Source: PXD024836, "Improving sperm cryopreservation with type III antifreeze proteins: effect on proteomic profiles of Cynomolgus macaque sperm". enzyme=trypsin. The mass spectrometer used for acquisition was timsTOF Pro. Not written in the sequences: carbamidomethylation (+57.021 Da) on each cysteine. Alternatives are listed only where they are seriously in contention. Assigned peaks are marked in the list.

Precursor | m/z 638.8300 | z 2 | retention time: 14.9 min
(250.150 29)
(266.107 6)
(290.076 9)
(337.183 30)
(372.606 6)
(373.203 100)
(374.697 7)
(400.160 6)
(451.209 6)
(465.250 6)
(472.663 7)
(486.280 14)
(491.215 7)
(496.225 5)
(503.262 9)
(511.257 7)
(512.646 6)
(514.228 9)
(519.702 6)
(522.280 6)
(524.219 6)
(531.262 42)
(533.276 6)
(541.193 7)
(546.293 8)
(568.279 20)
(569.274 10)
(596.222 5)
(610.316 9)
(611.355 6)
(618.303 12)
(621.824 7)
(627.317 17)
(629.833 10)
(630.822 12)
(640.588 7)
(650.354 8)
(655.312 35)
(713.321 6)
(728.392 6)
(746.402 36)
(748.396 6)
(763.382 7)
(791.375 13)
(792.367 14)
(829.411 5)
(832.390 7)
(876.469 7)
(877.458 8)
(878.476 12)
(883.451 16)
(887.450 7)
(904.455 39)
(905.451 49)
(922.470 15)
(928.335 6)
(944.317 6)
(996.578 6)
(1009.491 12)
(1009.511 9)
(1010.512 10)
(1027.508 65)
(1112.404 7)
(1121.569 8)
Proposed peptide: unknown